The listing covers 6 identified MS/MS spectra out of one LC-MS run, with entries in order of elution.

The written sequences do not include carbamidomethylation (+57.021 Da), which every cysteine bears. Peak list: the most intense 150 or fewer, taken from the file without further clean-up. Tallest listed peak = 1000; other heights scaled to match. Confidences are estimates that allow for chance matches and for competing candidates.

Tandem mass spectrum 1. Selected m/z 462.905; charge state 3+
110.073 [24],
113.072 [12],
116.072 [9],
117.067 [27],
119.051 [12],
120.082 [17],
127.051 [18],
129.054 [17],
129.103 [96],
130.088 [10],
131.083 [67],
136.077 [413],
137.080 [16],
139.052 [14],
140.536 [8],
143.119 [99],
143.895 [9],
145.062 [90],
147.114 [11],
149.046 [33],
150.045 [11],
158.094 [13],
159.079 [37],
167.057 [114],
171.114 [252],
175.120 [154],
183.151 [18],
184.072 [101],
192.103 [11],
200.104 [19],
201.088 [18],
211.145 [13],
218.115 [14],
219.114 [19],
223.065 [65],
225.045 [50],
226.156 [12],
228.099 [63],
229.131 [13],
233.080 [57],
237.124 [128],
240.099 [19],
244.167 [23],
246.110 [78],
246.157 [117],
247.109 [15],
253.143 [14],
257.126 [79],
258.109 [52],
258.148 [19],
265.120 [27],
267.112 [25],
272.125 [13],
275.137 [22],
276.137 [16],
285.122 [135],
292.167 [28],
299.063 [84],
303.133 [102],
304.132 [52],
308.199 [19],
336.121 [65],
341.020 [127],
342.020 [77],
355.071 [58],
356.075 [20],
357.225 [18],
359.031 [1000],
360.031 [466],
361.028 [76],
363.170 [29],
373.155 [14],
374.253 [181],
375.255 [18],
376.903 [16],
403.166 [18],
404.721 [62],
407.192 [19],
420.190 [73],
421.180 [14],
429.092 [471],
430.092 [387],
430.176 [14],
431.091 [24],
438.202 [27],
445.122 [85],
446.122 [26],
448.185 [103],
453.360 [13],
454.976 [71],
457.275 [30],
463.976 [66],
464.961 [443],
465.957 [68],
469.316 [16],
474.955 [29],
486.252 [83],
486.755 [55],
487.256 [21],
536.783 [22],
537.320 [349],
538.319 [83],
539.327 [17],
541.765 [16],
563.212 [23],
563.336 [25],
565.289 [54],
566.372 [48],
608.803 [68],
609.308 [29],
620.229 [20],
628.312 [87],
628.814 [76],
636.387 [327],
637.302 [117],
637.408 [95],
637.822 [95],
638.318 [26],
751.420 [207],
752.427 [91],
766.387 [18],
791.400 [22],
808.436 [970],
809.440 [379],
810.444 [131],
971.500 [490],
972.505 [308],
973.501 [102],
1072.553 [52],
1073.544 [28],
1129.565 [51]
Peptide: IGSGTYGDVYKAR 99%
Monoisotopic mass: 1385.6939 Da | Source protein: Mitogen-activated protein kinase kinase kinase kinase 3 (MAP4K3, Q8IVH8)
Fragment annotation: y7 = 808.436, y8 = 971.500, immonium Y = 136.077, y7+i = 809.440, y4 = 537.320, y5 = 636.387, y8+i = 972.505, b2 = 171.114, y6 = 751.420, y3 = 374.253, y1 = 175.120, y7+2i = 810.444, internal TY-CO = 237.124, y2 = 246.157, internal GSGT = 303.133, y8+2i = 973.501, a2 = 143.119, y6+i = 752.427, internal GS = 145.062, y12-H2O^2 = 628.312, y4+i = 538.319, y8^2 = 486.252, internal SGT = 246.110, y12-H2O^2+i = 628.814, y11^2 = 608.803, internal GT-CO = 131.083, internal YGD = 336.121, internal SGT-H2O = 228.099, y7^2 = 404.721, y8^2+i = 486.755, y10^2 = 565.289, y9 = 1072.553, y10 = 1129.565, internal GT = 159.079, y11^2+i = 609.308, internal YK = 292.167, internal GS-CO = 117.067, internal TY = 265.120, y9^2 = 536.783, y7-NH3 = 791.400, y8^2+2i = 487.256, b3 = 258.148, y3+i = 375.255, internal GS-H2O = 127.051, y3-NH3 = 357.225, y4+2i = 539.327, immonium Y+i = 137.080, internal TY-H2O = 247.109, internal GDV = 272.125, y2-NH3 = 229.131, y1-NH3 = 158.094

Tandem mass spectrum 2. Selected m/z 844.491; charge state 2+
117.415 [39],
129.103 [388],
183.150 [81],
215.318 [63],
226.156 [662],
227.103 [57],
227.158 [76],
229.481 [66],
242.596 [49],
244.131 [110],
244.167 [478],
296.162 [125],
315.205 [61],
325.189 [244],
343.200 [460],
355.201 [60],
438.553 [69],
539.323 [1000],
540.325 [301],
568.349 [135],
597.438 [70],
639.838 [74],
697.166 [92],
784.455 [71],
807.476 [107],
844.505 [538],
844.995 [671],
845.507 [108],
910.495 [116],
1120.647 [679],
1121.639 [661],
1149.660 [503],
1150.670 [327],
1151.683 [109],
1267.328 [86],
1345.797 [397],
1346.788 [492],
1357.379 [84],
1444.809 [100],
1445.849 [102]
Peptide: KDVPKPISNGLPPTPK 90%
Monoisotopic mass: 1686.9669 Da | Source protein: Mitogen-activated protein kinase kinase kinase kinase 3 (MAP4K3, Q8IVH8)
Fragment annotation: y5 = 539.323, y11 = 1120.647, y2-H2O = 226.156, b11 = 1149.660, y2 = 244.167, b3 = 343.200, y13 = 1345.797, y1-H2O = 129.103, b11+i = 1150.670, y5+i = 540.325, b3-H2O = 325.189, b5 = 568.349, internal PPT = 296.162, y9 = 910.495, b2 = 244.131, b11+2i = 1151.683, b14 = 1444.809, y2-H2O+i = 227.158, a3 = 315.205, b2-NH3 = 227.103

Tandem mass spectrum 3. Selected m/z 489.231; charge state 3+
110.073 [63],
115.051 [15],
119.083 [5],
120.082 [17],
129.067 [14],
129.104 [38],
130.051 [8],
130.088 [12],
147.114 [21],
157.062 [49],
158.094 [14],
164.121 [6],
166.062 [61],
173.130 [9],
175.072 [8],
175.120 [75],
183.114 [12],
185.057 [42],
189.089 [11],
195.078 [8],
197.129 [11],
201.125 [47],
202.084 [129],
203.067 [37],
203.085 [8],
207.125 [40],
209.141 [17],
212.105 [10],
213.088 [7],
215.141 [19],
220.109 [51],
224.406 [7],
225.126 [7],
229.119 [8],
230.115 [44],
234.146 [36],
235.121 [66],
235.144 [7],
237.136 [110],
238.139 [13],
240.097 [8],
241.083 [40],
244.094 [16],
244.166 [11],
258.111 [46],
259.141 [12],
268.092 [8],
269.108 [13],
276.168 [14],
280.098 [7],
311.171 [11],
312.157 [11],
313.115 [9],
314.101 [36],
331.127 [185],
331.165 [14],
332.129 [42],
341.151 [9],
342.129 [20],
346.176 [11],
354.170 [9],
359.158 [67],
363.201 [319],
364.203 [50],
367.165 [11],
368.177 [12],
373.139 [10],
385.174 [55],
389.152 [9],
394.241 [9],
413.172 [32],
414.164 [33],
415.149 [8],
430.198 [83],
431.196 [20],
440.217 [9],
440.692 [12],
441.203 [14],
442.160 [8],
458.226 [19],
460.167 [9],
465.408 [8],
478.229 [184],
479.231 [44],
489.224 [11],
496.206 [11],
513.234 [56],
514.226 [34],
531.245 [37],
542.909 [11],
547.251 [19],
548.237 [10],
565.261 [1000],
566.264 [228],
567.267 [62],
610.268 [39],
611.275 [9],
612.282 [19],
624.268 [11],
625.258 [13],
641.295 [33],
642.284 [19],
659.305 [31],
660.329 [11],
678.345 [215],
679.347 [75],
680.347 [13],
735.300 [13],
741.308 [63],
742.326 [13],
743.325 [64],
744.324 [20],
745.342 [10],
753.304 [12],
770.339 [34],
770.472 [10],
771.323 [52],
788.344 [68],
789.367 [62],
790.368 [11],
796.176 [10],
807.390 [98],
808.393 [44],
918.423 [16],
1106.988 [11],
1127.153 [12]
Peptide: SNEVTQEISDSTR 99%
Monoisotopic mass: 1464.6692 Da | Source protein: Mitogen-activated protein kinase kinase kinase kinase 3 (MAP4K3, Q8IVH8)
Fragment annotation: y5 = 565.261, y3 = 363.201, y5+i = 566.264, y6 = 678.345, b3 = 331.127, y4 = 478.229, b2 = 202.084, y7 = 807.390, b4 = 430.198, y6+i = 679.347, y1 = 175.120, b7 = 788.344, internal TQE = 359.158, y5+2i = 567.267, b5-H2O = 513.234, b7-NH3 = 771.323, y3+i = 364.203, internal VT = 201.125, internal QE = 258.111, internal TQ = 230.115, y7+i = 808.393, y4+i = 479.231, b3+i = 332.129, b2-NH3 = 185.057, b5 = 531.245, internal SD = 203.067, b3-NH3 = 314.101, b7-H2O = 770.339, b6-H2O = 641.295, b4-NH3 = 413.172, b6 = 659.305, y5-H2O = 547.251, internal EVTQ = 458.226, y8-NH3 = 918.423, internal NE = 244.094, y2 = 276.168, y1-NH3 = 158.094, y6-NH3^2 = 331.165, y6+2i = 680.347, internal VT-H2O = 183.114, y2-NH3 = 259.141, internal ST = 189.089, y3-NH3 = 346.176, y5-NH3 = 548.237, internal TQ-H2O = 212.105, internal VT-CO = 173.130, b3-H2O = 313.115, internal TQE-H2O = 341.151, b2+i = 203.085, internal EV = 229.119, internal SD-CO = 175.072, internal QE-H2O = 240.097

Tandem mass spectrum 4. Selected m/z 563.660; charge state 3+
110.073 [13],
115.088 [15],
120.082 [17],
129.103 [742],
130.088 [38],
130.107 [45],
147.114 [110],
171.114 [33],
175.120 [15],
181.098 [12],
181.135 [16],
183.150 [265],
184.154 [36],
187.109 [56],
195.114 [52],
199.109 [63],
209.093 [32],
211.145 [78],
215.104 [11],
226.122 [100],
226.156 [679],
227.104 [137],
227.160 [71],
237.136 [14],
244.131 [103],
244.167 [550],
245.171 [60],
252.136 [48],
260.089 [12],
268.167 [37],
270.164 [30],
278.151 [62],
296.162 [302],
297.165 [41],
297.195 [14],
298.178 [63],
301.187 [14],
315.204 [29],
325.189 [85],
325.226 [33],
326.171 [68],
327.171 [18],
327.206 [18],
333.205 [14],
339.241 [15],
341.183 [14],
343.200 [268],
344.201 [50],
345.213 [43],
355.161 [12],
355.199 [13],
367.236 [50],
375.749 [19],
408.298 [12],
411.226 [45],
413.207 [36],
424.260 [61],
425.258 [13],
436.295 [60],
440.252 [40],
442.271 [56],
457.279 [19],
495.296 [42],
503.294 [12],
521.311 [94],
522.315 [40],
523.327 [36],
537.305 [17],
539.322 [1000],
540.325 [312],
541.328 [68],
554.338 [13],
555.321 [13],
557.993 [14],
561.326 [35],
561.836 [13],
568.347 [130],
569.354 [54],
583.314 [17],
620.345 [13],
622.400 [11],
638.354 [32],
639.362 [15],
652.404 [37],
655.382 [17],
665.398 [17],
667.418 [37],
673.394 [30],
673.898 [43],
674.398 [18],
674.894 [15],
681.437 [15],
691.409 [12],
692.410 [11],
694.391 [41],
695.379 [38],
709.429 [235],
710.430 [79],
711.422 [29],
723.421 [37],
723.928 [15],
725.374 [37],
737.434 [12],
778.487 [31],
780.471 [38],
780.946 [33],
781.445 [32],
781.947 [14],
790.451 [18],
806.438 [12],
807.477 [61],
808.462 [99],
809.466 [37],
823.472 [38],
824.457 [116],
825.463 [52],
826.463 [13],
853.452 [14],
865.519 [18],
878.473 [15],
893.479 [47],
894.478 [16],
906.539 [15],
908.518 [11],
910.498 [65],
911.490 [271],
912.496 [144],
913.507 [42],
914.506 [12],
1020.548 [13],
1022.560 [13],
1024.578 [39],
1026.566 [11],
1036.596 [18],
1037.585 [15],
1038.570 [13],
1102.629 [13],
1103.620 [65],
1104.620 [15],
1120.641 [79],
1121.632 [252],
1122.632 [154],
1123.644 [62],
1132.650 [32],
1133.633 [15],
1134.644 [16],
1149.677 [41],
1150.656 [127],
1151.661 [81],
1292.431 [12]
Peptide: KDVPKPISN(deam)GLPPTPK 99%
Monoisotopic mass: 1687.9509 Da | Source protein: Mitogen-activated protein kinase kinase kinase kinase 3 (MAP4K3, Q8IVH8)
Fragment annotation: y5 = 539.322, y1-H2O = 129.103, y2-H2O = 226.156, y2 = 244.167, y5+i = 540.325, internal PPT = 296.162, y9 = 911.490, b3 = 343.200, internal PI-CO = 183.150, y11 = 1121.632, y7 = 709.429, y11+i = 1122.632, y9+i = 912.496, b2-NH3 = 227.104, b5 = 568.347, b11 = 1150.656, y8 = 824.457, y1 = 147.114, b2 = 244.131, b2-H2O = 226.122, y5-H2O = 521.311, b3-H2O = 325.189, b11+i = 1151.661, y7+i = 710.430, internal PI = 211.145, y2-H2O+i = 227.160, b3-NH3 = 326.171, y5+2i = 541.328, y11-H2O = 1103.620, internal PIS = 298.178, internal PT = 199.109, internal PPT-H2O = 278.151, y11+2i = 1123.644, y4-H2O = 424.260, y2+i = 245.171, internal PKPI = 436.295, internal DV-CO = 187.109, y4 = 442.271, b5+i = 569.354, internal PP = 195.114, y8+i = 825.463, b3+i = 344.201, y9-H2O = 893.479, y1-H2O+i = 130.107, y13^2 = 673.898, y3 = 345.213, y9+2i = 913.507, internal PPT+i = 297.165, b4 = 440.252, y5-H2O+i = 522.315, y10 = 1024.578, y1-NH3 = 130.088, y6 = 652.404, internal GLP = 268.167, y14^2 = 723.421, internal PISN(deam) = 413.207, internal PKPIS = 523.327, internal PI-CO+i = 184.154, internal VPK = 325.226, y15^2 = 780.946, internal GL = 171.114, b11-H2O = 1132.650, internal PKPISN(deam) = 638.354, y15^2+i = 781.445, b7 = 778.487, y5^2 = 270.164, a3 = 315.204, b8 = 865.519, y13^2+i = 674.398, y3-H2O = 327.206, b6 = 665.398, internal PISN(deam)GL = 583.314, y9-H2O+i = 894.478, b11-NH3+i = 1134.644, y13^2+2i = 674.894, internal KPI = 339.241, y14^2+i = 723.928, internal PKPISN(deam)+i = 639.362, b11-NH3 = 1133.633, y11-H2O+i = 1104.620, b6^2 = 333.205, y15^2+2i = 781.947, b10-NH3 = 1020.548, y8+2i = 826.463, y8-H2O = 806.438, internal PT-H2O = 181.098, y9+3i = 914.506, internal SN(deam)G = 260.089, internal DV = 215.104

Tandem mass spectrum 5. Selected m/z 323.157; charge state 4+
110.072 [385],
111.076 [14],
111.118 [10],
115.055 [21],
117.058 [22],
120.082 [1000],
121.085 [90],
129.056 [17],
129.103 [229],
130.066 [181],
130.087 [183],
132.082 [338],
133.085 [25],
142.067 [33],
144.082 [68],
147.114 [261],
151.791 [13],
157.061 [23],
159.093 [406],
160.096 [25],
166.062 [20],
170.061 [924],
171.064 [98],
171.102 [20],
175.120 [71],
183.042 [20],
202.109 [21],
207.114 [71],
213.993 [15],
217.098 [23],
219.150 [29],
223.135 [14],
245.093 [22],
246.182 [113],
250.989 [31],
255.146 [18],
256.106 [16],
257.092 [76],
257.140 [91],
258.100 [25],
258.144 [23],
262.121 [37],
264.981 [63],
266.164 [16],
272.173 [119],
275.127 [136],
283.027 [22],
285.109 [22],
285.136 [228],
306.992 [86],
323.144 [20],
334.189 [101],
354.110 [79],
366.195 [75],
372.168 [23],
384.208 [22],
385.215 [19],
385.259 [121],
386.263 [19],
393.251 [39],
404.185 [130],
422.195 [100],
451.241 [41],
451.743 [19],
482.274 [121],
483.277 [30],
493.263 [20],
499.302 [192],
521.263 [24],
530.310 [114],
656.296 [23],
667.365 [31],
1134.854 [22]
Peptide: WSN(deam)SFHHFVK 99%
Monoisotopic mass: 1288.5989 Da | Source protein: Mitogen-activated protein kinase kinase kinase kinase 3 (MAP4K3, Q8IVH8)
Fragment annotation: immonium F = 120.082, immonium W = 159.093, immonium H = 110.072, y1 = 147.114, y1-H2O = 129.103, internal FH = 285.136, y1-NH3 = 130.087, internal HH = 275.127, y4 = 530.310, y2 = 246.182, y5^2 = 334.189, internal FHH = 422.195, internal FH-CO = 257.140, immonium F+i = 121.085, y7^2 = 451.241, y3 = 393.251, y5 = 667.365, immonium W+i = 160.096, internal HHFV = 521.263, internal SFH = 372.168, internal FH-CO+i = 258.144, y7^2+i = 451.743, b2-H2O = 256.106, immonium H+i = 111.076

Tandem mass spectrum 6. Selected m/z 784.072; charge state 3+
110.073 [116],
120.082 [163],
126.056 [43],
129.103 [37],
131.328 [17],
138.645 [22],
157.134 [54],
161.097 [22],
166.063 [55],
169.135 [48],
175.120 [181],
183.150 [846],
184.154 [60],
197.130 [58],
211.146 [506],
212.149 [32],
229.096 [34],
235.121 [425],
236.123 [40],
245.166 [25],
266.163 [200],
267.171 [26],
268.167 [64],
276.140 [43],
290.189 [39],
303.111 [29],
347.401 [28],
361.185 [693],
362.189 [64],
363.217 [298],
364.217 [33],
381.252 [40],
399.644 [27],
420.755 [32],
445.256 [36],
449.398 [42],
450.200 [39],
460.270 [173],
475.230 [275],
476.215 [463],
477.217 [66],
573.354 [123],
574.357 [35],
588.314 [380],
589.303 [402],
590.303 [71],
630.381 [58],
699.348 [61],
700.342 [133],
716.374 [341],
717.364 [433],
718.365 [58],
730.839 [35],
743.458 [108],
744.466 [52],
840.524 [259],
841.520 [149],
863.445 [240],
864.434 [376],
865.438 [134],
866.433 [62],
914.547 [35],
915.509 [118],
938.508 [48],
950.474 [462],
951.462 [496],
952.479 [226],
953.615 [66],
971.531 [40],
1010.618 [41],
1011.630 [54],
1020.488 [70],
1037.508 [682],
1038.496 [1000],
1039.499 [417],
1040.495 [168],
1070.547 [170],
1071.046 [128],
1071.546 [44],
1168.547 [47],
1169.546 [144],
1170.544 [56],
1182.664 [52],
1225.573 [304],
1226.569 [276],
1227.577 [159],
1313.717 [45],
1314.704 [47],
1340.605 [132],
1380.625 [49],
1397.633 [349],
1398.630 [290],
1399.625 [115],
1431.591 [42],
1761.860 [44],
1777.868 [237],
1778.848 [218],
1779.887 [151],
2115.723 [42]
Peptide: LPPHKPVALGN(deam)GMSSFQLNGER 99%
Monoisotopic mass: 2349.1900 Da | Source protein: Mitogen-activated protein kinase kinase kinase kinase 3 (MAP4K3, Q8IVH8)
Fragment annotation: a2 = 183.150, y3 = 361.185, y9 = 1037.508, b2 = 211.146, y8 = 950.474, internal PH = 235.121, y5 = 588.314, y13 = 1397.633, y6 = 716.374, y11 = 1225.573, internal PHK = 363.217, y13+i = 1398.630, y11+i = 1226.569, y4 = 475.230, b8 = 840.524, y7 = 863.445, y17 = 1777.868, internal HK = 266.163, y1 = 175.120, internal PPHK = 460.270, y20^2 = 1070.547, immonium F = 120.082, y11+2i = 1227.577, b8+i = 841.520, y12 = 1340.605, y20^2+i = 1071.046, b5 = 573.354, immonium H = 110.073, y13+2i = 1399.625, y9-NH3 = 1020.488, b9 = 953.615, internal PVA = 268.167, y3+i = 362.189, y6-NH3 = 699.348, a2+i = 184.154, internal PHKPVA = 630.381, internal PV = 197.130, b12 = 1182.664, internal PV-CO = 169.135, b18^2 = 938.508, y10 = 1168.547, b13 = 1313.717, y20^2+2i = 1071.546, b10 = 1010.618, internal PVAL = 381.252, internal PH+i = 236.123, internal SSFQ = 450.200, b3-H2O = 290.189, b4 = 445.256, b5+i = 574.357, internal PHK+i = 364.217, b8^2 = 420.755, b2+i = 212.149

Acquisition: Sample: Homo sapiens. Protease used: trypsin. Fragmentation: HCD.